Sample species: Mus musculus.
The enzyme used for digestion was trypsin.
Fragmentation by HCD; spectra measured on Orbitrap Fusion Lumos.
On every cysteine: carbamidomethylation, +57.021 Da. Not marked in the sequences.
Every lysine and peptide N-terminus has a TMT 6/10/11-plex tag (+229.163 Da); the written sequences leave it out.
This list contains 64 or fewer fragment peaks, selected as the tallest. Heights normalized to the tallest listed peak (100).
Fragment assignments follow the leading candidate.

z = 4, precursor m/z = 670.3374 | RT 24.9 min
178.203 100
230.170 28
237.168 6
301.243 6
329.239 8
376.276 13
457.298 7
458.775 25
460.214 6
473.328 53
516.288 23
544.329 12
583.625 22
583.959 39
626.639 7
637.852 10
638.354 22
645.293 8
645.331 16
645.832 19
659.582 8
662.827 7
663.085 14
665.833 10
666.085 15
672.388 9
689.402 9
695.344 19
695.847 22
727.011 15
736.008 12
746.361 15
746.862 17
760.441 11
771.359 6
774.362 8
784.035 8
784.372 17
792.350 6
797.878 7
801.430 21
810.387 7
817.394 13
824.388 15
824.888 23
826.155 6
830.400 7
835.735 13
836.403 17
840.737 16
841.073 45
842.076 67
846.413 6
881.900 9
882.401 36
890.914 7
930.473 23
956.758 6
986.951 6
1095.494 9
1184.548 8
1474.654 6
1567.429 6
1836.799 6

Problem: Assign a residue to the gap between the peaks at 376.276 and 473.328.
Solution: The separation is 97.052, consistent with proline (P) at residue mass 97.053.

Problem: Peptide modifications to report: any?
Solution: No modification to report.

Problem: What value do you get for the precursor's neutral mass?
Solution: From (m/z − 1.00728) × 4 we get 2677.320 Da.

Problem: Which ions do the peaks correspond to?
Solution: 376.276 y1, 473.328 y2, 237.168 y2 2+, 689.402 y4, 760.441 y5, 458.775 y6 2+, 516.288 y7 2+, 645.331 y9 2+, 746.361 y11 2+, 583.625 y13 3+, 626.639 y14 3+, 784.035 y18 3+, 329.239 b1, 457.298 b2, 544.329 b3, 672.388 b4, 801.430 b5, 930.473 b6, 695.344 b10 2+, 824.388 b12 2+, 881.900 b13 2+, 736.008 b17 3+, 986.951 b15-NH3 2+, 301.243 a1, 665.833 prec-H2O 4+, 666.085 prec-NH3 4+, 460.214 internal TRSD, 230.170 intact tag, 583.959 y13 3+ iso1, 645.832 y9 2+ iso1, 695.847 b10 2+ iso1, 746.862 y11 2+ iso1, 784.372 y18 3+ iso1, 824.888 b12 2+ iso1

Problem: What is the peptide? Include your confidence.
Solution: VQSQEETRSDEEDRASEPK
Estimated probability: 99%

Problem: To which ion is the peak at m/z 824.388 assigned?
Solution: What appears at m/z 824.388 is b12 2+, namely the first 12 residues (VQSQEETRSDEE), charge 2+.

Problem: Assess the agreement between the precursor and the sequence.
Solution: The expected m/z is 670.3372, making the error +0.3 ppm.